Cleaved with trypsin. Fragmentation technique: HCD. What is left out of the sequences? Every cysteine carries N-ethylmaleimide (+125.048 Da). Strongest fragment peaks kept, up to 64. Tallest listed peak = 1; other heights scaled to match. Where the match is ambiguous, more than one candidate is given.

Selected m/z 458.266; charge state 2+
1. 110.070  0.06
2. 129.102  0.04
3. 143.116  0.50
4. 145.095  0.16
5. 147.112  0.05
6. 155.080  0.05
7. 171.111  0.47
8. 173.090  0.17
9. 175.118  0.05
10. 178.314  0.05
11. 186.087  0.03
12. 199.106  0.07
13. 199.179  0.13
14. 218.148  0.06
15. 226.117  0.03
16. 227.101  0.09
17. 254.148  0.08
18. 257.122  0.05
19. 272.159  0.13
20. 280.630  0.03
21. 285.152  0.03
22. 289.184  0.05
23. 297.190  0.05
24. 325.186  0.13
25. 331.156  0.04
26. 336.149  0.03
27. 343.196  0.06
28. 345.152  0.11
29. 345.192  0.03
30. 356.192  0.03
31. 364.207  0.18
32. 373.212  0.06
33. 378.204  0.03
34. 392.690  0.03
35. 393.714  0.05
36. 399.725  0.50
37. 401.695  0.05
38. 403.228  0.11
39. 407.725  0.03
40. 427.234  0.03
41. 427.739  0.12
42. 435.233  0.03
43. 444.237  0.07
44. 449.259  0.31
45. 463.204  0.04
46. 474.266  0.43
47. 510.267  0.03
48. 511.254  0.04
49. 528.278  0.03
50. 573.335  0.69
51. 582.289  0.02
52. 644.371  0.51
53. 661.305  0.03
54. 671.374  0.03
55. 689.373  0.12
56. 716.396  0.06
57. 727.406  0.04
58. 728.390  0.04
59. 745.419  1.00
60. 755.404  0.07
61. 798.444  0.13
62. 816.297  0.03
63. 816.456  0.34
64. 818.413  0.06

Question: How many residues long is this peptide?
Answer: A total of 10 residues.

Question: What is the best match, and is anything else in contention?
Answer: {"VATAVANAAK": "confident"}

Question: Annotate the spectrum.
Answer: 129.10 -> y1-H2O, 143.12 -> a2, 145.10 -> internal AT-CO, 147.11 -> y1, 155.08 -> internal AT-H2O, 171.11 -> b2, 173.09 -> internal AT, 186.09 -> internal AN, 218.15 -> y2, 254.15 -> b3-H2O, 257.12 -> internal ANA, 272.16 -> b3, 285.15 -> internal VAN, 289.18 -> y3, 325.19 -> b4-H2O, 343.20 -> b4, 356.19 -> internal AVAN, 364.21 -> y8-H2O++, 373.21 -> y8++, 399.73 -> y9-H2O++, 403.23 -> y4, 449.26 -> parent-H2O++, 474.27 -> y5, 573.34 -> y6, 644.37 -> y7, 727.41 -> y8-H2O, 728.39 -> y8-NH3, 745.42 -> y8, 798.44 -> y9-H2O, 816.46 -> y9

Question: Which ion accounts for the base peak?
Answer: Ion: y8. m/z: 745.419. Corresponds to the last 8 residues (TAVANAAK), charge 1+.

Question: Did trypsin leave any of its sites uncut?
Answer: No.

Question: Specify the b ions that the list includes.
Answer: b2, b3 and b4.